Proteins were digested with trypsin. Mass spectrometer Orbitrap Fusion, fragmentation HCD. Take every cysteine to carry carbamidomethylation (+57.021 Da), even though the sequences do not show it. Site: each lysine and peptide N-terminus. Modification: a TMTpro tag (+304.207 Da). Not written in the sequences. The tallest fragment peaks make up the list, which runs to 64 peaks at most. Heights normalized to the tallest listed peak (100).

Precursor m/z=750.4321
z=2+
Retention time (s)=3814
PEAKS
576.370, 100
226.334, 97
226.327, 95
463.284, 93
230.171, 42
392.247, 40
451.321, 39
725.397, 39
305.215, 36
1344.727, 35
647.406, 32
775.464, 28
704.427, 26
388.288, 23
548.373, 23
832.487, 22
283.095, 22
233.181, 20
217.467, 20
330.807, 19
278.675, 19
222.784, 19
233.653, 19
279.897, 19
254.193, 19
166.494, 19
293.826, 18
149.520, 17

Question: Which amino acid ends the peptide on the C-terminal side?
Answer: It is lysine (K).

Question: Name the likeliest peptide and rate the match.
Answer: SALAGAGGCK (near certain)

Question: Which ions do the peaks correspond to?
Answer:
451.321: y1
725.397: y4
392.247: b1
463.284: b2
576.370: b3
647.406: b4
704.427: b5
775.464: b6
832.487: b7
548.373: a3
305.215: cleaved tag